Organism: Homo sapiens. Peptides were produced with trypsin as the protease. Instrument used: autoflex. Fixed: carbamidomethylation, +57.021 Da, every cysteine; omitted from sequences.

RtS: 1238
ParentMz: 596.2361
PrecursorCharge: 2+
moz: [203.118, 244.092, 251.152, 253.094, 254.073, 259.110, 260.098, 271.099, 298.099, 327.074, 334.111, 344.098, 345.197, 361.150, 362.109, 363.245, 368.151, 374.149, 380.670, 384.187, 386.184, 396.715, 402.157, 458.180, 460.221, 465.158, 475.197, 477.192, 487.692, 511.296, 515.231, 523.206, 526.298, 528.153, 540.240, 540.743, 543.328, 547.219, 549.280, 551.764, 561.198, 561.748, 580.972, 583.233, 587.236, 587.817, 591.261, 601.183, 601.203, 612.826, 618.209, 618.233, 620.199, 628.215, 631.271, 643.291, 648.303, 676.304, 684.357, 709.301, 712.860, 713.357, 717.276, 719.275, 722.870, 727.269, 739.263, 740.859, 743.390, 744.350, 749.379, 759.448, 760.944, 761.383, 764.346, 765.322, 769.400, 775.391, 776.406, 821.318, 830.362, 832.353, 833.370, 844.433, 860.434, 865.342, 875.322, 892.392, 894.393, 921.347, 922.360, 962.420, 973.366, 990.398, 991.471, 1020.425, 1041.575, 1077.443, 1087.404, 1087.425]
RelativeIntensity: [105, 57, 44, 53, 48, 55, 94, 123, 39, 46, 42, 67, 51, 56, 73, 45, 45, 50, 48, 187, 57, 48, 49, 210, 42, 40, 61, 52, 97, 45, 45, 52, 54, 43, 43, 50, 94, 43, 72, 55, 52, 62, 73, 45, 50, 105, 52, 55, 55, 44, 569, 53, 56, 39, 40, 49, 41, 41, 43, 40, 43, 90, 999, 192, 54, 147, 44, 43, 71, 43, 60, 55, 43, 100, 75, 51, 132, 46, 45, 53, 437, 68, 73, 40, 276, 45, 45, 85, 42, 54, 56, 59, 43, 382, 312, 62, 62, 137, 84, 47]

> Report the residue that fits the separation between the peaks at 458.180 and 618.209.
Between the peaks lies a gap of 160.029, matching cysteine (C) with carbamidomethylation, for which the residue mass is 160.031.

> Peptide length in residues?
10 residues long.

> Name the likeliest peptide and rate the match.
NSCIVCNMGH (0.99)

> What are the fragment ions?
b3-H2O at 344.098, int SCI at 361.150, b3 at 362.109, int VCN at 374.149, y4 at 458.180, int SCIV at 460.221, b4 at 475.197, p-H2O^2+ at 587.236, y5-NH3 at 601.183, y5 at 618.209, y6 at 717.276, y7 at 830.362, y8-NH3 at 973.366, y8 at 990.398, y9 at 1077.443

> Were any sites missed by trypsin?
Count: 0.